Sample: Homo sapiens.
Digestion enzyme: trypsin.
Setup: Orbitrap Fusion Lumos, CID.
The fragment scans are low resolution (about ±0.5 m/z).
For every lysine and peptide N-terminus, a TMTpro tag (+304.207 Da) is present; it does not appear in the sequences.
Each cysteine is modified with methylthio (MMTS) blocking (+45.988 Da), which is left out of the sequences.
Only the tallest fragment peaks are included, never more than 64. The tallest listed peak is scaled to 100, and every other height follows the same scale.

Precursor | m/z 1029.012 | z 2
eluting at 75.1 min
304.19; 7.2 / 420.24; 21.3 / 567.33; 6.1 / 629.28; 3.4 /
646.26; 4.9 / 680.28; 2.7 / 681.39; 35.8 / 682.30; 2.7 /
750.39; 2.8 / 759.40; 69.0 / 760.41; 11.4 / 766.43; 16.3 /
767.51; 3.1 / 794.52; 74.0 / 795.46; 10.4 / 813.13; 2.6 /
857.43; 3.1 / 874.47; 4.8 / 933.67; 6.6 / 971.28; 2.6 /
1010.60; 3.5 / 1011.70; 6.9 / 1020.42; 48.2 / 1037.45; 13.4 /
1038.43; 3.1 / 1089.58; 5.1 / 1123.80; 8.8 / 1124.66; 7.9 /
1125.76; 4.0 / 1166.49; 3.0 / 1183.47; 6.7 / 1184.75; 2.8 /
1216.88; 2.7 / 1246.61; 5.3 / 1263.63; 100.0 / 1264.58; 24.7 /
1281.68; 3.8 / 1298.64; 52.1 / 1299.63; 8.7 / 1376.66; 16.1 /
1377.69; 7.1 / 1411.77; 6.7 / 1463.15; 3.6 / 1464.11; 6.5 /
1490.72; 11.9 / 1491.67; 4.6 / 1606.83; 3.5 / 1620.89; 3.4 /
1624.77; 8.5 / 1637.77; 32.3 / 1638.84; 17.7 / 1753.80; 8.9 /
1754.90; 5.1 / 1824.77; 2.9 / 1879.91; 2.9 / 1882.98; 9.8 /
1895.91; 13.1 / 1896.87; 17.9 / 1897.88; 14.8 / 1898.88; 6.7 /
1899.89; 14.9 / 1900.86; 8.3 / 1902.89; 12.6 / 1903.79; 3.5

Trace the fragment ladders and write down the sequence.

Neutral precursor mass: 2056.009 Da, from m/z 1029.012 at charge 2+.

y ladder, read from the C-terminal end, beginning with water plus a proton (19.018):
y2 304.19: +285.17 = a gap (could be E + R, or V + W, in either order)
y ion 646.26: +342.07 = a gap (could be R + W, in either order)
y ion 759.40: +113.14 = L/I
y ion 1037.45: +278.05 = a gap (could be C(+45.99) + E, or D + Y, or F + M, or M + M(+15.99), in either order)
y ion 1263.63: +226.18 = a gap (could be E + P, or L/I + L/I, in either order)
y ion 1376.66: +113.03 = L/I
y ion 1490.72: +114.06 = N
y ion 1637.77: +147.05 = F
Difference between MH+ and the last y ion: 419.25 = D with the terminal +304.21

b series from the N-terminal end, starting value H+ (1.007):
b1 420.24: +419.23 = D with the terminal +304.21
b2 567.33: +147.09 = F
b3 681.39: +114.06 = N
b4 794.52: +113.13 = L/I
b ion 1183.47: +388.95 = an unassigned stretch
b ion 1298.64: +115.17 = D
b ion 1411.77: +113.13 = L/I
b ion 1624.77: +213.00 = a gap (could be G + R, or N + V, in either order)
b ion 1753.80: +129.03 = E
b ion 1882.98: +129.18 = E
Gap between the last b ion and the whole peptide (MH+, less water): 156.03 = R

Given the precursor mass, the b ion at 1183.47 and the y ion at 1037.45 break bonds that are 162.90 apart: Y

Sequence with mass gaps: DFNL{226.18}YDL{213.00}EER. I and L are not distinguished.

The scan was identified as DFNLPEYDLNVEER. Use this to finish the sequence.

- PE: calculated 226.095, observed 226.18
- NV: calculated 213.111, observed 213.00
The whole peptide comes to 2056.007 Da, against 2056.009 measured.

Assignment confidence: confident, 99%
Assignments:
| m/z | ion |
|---|---|
| 304.19 | y2 |
| 646.26 | y5 |
| 759.40 | y6 |
| 1037.45 | y8 |
| 1263.63 | y10 |
| 1376.66 | y11 |
| 1490.72 | y12 |
| 1637.77 | y13 |
| 420.24 | b1 |
| 567.33 | b2 |
| 681.39 | b3 |
| 794.52 | b4 |
| 1183.47 | b7 |
| 1298.64 | b8 |
| 1411.77 | b9 |
| 1624.77 | b11 |
| 1753.80 | b12 |
| 1882.98 | b13 |
| 629.28 | y5-NH3 |
| 857.43 | y7-NH3 |
| 1246.61 | y10-NH3 |
| 1620.89 | y13-NH3 |
| 1281.68 | b8-NH3 |
| 1606.83 | b11-H2O |
| 766.43 | a4 |
| 682.30 | b3 M+1 |
| 760.41 | y6 M+1 |
| 795.46 | b4 M+1 |
| 1038.43 | y8 M+1 |
| 1264.58 | y10 M+1 |
| 1299.63 | b8 M+1 |
| 1377.69 | y11 M+1 |
| 1491.67 | y12 M+1 |
| 1638.84 | y13 M+1 |
| 1754.90 | b12 M+1 |